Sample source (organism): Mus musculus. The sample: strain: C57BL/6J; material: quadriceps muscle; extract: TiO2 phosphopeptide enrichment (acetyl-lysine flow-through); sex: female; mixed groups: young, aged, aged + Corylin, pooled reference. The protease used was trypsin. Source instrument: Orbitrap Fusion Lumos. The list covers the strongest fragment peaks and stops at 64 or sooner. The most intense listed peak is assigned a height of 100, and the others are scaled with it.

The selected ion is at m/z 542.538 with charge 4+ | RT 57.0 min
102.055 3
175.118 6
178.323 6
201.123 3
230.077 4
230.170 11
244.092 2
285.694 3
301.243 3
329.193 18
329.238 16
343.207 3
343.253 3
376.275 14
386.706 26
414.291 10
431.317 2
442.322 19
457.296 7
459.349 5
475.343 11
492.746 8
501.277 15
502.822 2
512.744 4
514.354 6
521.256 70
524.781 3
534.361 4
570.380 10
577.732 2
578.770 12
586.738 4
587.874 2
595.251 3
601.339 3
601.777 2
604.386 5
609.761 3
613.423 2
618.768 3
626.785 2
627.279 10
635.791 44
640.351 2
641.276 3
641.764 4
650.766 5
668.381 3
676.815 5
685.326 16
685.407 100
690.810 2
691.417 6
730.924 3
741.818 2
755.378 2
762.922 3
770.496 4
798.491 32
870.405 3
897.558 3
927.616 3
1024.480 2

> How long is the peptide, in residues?
Its length is 18 residues.

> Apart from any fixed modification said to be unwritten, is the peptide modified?
Yes. To report: a TMT 6/10/11-plex tag on the N-terminus.

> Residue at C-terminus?
The residue is arginine (R).

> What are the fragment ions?
175.118,y1
501.277,y5
329.193,y6++
386.706,y7++
492.746,y9++
521.256,y10++
578.770,y11++
635.791,y12++
685.326,y13++
329.238,b1
442.322,b2
570.380,b3
685.407,b4
798.491,b5
897.558,b6
640.351,y6-NH3
755.378,y7-NH3
870.405,y8-NH3
1024.480,y10-NH3
512.744,y10-NH3++
626.785,y12-H2O++
627.279,y12-NH3++
676.815,y13-NH3++
668.381,b4-NH3
301.243,a1
770.496,a5
230.077,internal ND
244.092,internal QD
230.170,whole tag

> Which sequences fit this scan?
{"[+229.1629]-VLQDLVNDGPDDRPAGTR": "high, 99%"}

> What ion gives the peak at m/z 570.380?
m/z: 570.380 | Ion: b3 | Description: the first 3 residues (VLQ), charge 1+